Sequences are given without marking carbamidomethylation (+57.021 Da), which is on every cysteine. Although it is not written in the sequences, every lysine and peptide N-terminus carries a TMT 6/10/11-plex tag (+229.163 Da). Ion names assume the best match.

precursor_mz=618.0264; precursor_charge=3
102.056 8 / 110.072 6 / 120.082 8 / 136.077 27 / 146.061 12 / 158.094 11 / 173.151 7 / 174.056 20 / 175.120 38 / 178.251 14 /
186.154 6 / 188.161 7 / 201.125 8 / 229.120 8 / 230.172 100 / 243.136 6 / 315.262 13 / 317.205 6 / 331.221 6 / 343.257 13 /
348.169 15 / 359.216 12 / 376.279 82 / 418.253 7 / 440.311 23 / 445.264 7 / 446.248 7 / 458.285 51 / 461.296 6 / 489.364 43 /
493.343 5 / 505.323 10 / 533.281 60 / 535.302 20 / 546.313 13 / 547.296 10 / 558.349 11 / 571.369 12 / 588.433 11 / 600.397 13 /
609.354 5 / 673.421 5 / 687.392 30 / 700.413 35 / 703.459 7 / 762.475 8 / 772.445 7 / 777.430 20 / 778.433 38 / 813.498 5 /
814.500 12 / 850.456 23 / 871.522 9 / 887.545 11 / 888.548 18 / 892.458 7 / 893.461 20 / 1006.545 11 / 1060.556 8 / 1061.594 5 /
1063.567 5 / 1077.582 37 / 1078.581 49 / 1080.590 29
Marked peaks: 102.056 [E immonium]; 136.077 [Y immonium]; 230.172 [cleaved tag]; 331.221 [b(1)]; 376.279 [y(1)]; 445.264 [b(2)]; 489.364 [y(2)]; 558.349 [b(3)]; 588.433 [y(3)]; 687.392 [b(4)]; 703.459 [y(4)]; 850.456 [b(5)]; 1060.556 [b(7)-H2O]
Peptide call: TNLEYVEADVLK (firm)
PTMs: only the fixed ones
Monoisotopic mass: 1851.0395 Da
Precursor error: +9.6 ppm
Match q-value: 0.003
From protein: Pyrimidine-nucleoside phosphorylase (Dhaf_3447, B8FPN3)
Taxon: Desulfitobacterium hafniense
Precursor neutral mass: 1851.057 Da
Residues whose order the peaks leave open: V6-A8

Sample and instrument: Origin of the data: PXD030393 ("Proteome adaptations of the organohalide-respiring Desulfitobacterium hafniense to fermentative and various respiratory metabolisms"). The specimen is from Desulfitobacterium hafniense DCB-2. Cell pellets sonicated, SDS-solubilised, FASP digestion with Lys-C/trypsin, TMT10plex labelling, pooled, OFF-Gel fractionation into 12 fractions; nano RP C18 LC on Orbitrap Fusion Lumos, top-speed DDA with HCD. The proteins had been digested by trypsin. Spectra were acquired by HCD fragmentation; the instrument was Orbitrap Fusion Lumos.